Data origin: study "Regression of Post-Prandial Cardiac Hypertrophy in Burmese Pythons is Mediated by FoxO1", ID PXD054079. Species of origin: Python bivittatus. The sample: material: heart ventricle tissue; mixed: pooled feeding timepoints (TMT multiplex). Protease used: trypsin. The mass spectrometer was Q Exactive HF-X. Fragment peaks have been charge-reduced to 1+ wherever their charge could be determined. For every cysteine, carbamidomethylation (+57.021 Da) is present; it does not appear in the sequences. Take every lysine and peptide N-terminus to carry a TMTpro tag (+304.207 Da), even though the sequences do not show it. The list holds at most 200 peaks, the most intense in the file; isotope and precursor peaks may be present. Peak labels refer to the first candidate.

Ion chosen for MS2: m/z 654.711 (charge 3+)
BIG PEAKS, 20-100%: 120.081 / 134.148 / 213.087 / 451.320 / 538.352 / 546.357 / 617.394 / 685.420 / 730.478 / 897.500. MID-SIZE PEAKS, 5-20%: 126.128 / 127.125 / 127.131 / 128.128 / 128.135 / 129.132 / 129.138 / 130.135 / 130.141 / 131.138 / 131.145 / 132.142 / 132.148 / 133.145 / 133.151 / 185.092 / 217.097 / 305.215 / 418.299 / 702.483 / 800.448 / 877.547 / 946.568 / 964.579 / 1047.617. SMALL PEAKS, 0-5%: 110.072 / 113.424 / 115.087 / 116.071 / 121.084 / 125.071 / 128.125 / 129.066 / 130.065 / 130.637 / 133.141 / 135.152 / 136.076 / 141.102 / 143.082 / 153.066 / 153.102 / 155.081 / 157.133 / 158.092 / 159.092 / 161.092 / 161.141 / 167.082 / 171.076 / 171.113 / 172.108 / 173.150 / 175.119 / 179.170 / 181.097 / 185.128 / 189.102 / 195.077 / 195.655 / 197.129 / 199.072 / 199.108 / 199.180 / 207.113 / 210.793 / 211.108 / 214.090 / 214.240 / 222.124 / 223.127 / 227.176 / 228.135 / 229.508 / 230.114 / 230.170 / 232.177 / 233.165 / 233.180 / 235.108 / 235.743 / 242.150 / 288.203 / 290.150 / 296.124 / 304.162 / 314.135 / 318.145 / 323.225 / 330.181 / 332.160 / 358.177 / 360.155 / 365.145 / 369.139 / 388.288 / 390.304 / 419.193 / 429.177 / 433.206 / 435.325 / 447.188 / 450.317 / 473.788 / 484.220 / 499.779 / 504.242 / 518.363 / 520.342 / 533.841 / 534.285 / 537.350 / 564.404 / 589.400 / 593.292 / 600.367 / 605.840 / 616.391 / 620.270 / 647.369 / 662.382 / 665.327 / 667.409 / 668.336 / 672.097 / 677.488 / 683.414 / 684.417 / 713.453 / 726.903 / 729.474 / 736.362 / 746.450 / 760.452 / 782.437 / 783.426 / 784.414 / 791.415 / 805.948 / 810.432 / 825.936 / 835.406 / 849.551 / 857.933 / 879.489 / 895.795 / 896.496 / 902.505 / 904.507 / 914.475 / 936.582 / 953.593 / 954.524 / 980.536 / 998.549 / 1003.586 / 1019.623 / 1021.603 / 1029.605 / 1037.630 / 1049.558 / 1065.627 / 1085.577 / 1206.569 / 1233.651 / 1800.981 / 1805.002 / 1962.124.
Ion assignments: 451.320 y1 +K, 538.352 y2 +S, 685.420 y3 +F, 800.448 y4 +D, 897.500 y5 +P, 998.549 y6 +T, 499.779 y6++, 1085.577 y7 +S, 418.299 b1 +L, 546.357 b2 +Q, 617.394 b3 +A, 730.478 b4 +L, 877.547 b5 +F, 964.579 b6 +S, 1065.627 b7 +T, 520.342 y2-H2O, 667.409 y3-H2O, 782.437 y4-H2O, 783.426 y4-NH3, 879.489 y5-H2O, 980.536 y6-H2O, 534.285 y7-H2O++, 600.367 b3-NH3, 713.453 b4-NH3, 946.568 b6-H2O, 1047.617 b7-H2O, 390.304 a1, 518.363 a2, 589.400 a3, 702.483 a4, 849.551 a5, 936.582 a6, 1037.630 a7, 1962.124 precursor, 157.133 internal AL-CO, 171.113 internal TP-CO, 181.097 internal TP-H2O, 185.092 internal PD-CO, 185.128 internal AL, 199.108 internal TP, 207.113 internal FS-CO, 213.087 internal PD, 217.097 internal FS-H2O, 235.108 internal FS, 296.124 internal TPD-H2O, 314.135 internal TPD, 360.155 internal PDF, 433.206 internal FSTP, 447.188 internal PDFS, 120.081 imm F, 305.215 whole tag, 126.128 reporter ion, 127.125 reporter ion, 127.131 reporter ion, 128.125 reporter ion, 128.128 reporter ion, 128.135 reporter ion, 129.132 reporter ion, 129.138 reporter ion, 130.135 reporter ion, 130.141 reporter ion, 131.138 reporter ion, 131.145 reporter ion, 132.142 reporter ion, 132.148 reporter ion, 133.141 reporter ion, 133.145 reporter ion, 133.151 reporter ion, 134.148 reporter ion, 135.152 reporter ion, 121.084 imm F iso1, 214.090 internal PD iso1
What it could be:
1. LQALFSTPDFSK: 99%
Molecular formula: C79[13C]14H146N16[15N]4O25
Share of listed intensity explained: 88%
Cleavages seen: 11 of 11
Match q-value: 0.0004
Source protein: Pigment epithelium-derived factor (SERPINF1, A0A9F2REC2)
Precursor neutral mass: 1961.111 Da